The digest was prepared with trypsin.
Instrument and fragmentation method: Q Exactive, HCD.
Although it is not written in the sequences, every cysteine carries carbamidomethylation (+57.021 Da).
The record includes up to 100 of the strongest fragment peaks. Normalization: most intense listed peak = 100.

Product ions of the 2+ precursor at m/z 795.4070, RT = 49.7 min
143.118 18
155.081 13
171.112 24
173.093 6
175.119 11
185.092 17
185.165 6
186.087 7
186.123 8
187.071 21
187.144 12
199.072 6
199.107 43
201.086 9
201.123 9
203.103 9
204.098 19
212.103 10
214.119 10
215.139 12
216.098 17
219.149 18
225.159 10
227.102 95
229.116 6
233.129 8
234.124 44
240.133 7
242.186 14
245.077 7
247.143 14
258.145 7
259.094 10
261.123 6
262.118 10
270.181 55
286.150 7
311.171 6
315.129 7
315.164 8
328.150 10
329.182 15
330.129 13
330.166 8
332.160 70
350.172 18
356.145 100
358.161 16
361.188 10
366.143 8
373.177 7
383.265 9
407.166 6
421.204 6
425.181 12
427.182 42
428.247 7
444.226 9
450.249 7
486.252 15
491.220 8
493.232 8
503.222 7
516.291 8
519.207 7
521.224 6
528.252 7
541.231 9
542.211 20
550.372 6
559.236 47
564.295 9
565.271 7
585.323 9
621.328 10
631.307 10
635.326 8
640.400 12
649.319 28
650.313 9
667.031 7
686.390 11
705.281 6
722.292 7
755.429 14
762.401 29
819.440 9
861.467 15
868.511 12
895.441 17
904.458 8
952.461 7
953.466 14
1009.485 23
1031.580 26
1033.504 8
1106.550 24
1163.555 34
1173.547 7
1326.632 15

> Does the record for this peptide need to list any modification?
Nope.

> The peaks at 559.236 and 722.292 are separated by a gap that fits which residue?
Taking the difference yields 163.056, in agreement with tyrosine (Y), residue mass 163.063.

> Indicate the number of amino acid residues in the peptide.
14 residues.

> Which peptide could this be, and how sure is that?
GIVLKEDLYPEEAN
Est. probability: 0.99

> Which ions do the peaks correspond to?
143.118 a(2), 171.112 b(2), 186.087 y(2)-H2O, 187.071 y(2)-NH3, 204.098 y(2), 242.186 a(3), 270.181 b(3), 315.129 y(3)-H2O, 330.129 int. EEA, 356.145 int. PEE, 358.161 int. EDL, 383.265 b(4), 427.182 int. PEEA, 486.252 int. LKED, 516.291 b(9)(2+), 519.207 int. YPEE, 521.224 int. EDLY, 541.231 y(5)-H2O, 542.211 y(5)-NH3, 559.236 y(5), 640.400 b(6), 722.292 y(6), 755.429 b(7), 868.511 b(8), 1031.580 b(9)

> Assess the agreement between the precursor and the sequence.
Referenced to the computed m/z of 795.4065, the error is +0.6 ppm.